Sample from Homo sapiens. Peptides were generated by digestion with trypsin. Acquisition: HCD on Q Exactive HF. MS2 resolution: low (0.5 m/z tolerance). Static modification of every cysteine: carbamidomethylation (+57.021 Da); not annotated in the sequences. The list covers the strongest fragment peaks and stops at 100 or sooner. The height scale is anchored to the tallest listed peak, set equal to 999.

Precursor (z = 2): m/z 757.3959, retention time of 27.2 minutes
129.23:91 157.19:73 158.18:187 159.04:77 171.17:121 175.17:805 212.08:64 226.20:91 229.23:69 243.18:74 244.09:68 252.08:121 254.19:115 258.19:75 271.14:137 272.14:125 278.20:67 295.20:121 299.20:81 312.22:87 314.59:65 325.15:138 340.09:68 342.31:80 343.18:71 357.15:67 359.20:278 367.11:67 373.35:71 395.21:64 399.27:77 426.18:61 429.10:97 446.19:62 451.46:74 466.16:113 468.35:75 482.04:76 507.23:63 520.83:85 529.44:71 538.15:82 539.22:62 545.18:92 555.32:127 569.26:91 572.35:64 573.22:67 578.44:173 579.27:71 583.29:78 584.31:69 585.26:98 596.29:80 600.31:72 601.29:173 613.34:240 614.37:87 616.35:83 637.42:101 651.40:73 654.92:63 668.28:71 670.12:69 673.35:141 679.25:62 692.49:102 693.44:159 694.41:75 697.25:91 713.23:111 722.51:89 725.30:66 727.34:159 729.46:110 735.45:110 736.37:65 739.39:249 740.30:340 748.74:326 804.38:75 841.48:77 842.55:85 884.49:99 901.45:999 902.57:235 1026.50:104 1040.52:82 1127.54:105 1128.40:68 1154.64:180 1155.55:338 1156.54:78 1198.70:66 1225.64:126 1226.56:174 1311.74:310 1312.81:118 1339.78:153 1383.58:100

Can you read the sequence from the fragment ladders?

Precursor neutral mass is 1512.777 Da (m/z 757.3959, charge state 2+).

From the C-terminus, the y series, with water plus one proton (19.018) as its origin:
y1 175.17: +156.15 = R
y3 359.20: +184.03 = a gap consistent with A + L/I, or P + S
y ion 545.18: +185.98 = a gap consistent with W, or A + D, or E + G, or S + V
y ion 616.35: +71.17 = A
y ion 673.35: +57.00 = G
y ion 804.38: +131.03 = M
y ion 901.45: +97.07 = P
Gap from the last y ion to MH+: 612.33 = an unassigned stretch

b ladder (N-terminus first), start = proton (1.007):
b2 171.17: +170.16 = a gap consistent with A + V, or G + L/I
b3 272.14: +100.97 = T
b4 343.18: +71.04 = A
b6 613.34: +270.16 = a gap consistent with N + R
b8 841.48: +228.14 = a gap consistent with D + L/I, or E + V, or M + P, or N + N
b ion 1026.50: +185.02 = a gap consistent with A + N, or G + K/Q
b ion 1155.55: +129.05 = E
b ion 1226.56: +71.01 = A
b ion 1339.78: +113.22 = L/I
(MH+ - H2O) less the final b ion: 155.99 = R

The complement of y 545.18 lies 56.89 from b 1026.50: G

Sequence with mass gaps: {170.16}TA{270.16}PMGAGEALR. I and L are not distinguished.

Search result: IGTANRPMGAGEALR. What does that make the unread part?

IG accounts for the 170.16 gap (calc. 170.106).
NR accounts for the 270.16 gap (calc. 270.144).
Peptide mass: 1512.783 Da (calculated).

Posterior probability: 99%
Peak identities:
  157.19 y1-H2O
  171.17 b2
  175.17 y1
  254.19 b3-H2O
  271.14 y2-NH3
  272.14 b3
  325.15 b4-H2O
  343.18 b4
  359.20 y3
  451.46 y9(2+)
  529.44 y10(2+)
  545.18 y5
  578.44 b12(2+)
  585.26 a6
  596.29 b6-NH3
  613.34 b6
  614.37 b6+i
  616.35 y6
  673.35 y7
  693.44 b7-NH3
  694.41 b7-NH3+i
  748.74 prec-H2O(2+)
  804.38 y8
  841.48 b8
  901.45 y9
  902.57 y9+i
  1026.50 b11
  1040.52 y10-NH3
  1127.54 a12
  1155.55 b12
  1156.54 b12+i
  1225.64 y12-NH3
  1226.56 b13
  1339.78 b14